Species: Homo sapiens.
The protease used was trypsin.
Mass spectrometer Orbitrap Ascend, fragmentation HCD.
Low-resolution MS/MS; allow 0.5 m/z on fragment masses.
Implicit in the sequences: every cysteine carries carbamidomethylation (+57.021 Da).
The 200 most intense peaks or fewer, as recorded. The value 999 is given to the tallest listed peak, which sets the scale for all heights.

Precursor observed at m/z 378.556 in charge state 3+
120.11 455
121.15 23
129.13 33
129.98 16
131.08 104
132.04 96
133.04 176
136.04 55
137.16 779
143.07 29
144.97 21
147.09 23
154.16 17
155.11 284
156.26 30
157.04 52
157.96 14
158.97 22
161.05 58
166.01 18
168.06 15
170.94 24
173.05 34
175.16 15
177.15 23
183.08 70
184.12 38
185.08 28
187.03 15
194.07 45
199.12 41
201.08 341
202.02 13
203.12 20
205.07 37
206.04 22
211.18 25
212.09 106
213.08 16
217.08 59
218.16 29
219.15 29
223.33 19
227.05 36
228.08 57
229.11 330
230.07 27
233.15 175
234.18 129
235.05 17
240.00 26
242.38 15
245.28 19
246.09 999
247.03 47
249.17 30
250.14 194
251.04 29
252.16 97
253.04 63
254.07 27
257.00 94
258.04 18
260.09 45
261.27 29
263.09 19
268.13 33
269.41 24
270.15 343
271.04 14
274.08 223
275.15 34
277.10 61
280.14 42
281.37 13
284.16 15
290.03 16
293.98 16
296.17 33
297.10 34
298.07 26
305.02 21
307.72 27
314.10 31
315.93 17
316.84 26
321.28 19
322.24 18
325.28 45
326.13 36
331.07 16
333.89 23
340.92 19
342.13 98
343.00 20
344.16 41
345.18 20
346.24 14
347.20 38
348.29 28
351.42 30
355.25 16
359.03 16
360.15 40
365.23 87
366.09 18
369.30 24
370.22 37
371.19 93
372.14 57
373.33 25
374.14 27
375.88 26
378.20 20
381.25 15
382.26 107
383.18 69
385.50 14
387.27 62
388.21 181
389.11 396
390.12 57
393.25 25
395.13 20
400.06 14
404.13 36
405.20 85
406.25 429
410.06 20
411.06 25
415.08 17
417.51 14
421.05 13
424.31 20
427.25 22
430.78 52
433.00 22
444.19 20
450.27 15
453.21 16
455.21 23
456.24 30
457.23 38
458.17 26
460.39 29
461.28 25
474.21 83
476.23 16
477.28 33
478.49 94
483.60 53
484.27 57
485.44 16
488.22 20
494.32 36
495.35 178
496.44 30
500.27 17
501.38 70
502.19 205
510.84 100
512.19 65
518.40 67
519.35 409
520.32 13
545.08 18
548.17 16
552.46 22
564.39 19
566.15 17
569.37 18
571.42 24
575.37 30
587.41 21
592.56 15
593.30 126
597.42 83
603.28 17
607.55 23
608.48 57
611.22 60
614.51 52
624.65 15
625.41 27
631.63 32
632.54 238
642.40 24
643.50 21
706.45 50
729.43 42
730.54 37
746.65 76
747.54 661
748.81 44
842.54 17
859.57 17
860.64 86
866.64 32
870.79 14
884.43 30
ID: ICLDILK(+8)DK(+8) (99%)
Mods: a heavy SILAC label on K7 and a heavy SILAC label on K9
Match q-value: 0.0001
Protein match: Ubiquitin-conjugating enzyme E2 N (UBE2N, P61088)
Protein positions: 86-94
Protein's organism: Homo sapiens
Neutral mass: 1132.646 Da
Peak annotations: 137.16: y1-H2O; 155.11: y1; 246.09: a2; 250.14: y6+++; 270.15: y2; 274.08: b2; 387.27: b3; 388.21: y3-H2O; 406.25: y3; 502.19: b4; 510.84: y8++; 519.35: y4; 520.32: y4 isotope; 632.54: y5; 747.54: y6; 860.64: y7